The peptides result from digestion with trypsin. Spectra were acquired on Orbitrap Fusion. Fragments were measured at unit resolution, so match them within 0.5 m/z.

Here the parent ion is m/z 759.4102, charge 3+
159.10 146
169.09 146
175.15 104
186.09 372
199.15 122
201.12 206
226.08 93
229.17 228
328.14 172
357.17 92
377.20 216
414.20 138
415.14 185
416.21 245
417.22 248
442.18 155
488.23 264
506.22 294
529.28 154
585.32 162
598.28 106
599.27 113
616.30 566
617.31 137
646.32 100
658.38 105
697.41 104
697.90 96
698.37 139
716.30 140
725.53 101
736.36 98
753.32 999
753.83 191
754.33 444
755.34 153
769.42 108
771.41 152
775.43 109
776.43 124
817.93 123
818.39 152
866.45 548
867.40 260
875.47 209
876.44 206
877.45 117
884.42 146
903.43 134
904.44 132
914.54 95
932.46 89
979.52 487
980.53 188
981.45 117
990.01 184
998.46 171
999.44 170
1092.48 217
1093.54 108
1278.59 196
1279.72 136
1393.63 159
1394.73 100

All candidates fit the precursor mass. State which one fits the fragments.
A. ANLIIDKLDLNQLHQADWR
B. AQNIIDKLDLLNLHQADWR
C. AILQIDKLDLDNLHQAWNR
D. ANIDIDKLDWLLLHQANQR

D; ANIDIDKLDWLLLHQANQR. b and y ions with a match: 6 for A, 2 for B, 4 for C and 21 for D.

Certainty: 0.99
Assigned peaks: 175.15 -> y1, 417.22 -> y3, 488.23 -> y4, 616.30 -> y5, 753.32 -> y6, 866.45 -> y7, 979.52 -> y8, 1092.48 -> y9, 1278.59 -> y10, 1393.63 -> y11, 817.93 -> y13^2+, 875.47 -> y14^2+, 932.46 -> y15^2+, 990.01 -> y16^2+, 186.09 -> b2, 414.20 -> b4, 442.18 -> b8^2+, 998.46 -> b9, 598.28 -> y5-18, 599.27 -> y5-17, 736.36 -> y6-17, 159.10 -> immonium W, 617.31 -> y5 M+1, 867.40 -> y7 M+1, 980.53 -> y8 M+1, 1093.54 -> y9 M+1, 1279.72 -> y10 M+1, 1394.73 -> y11 M+1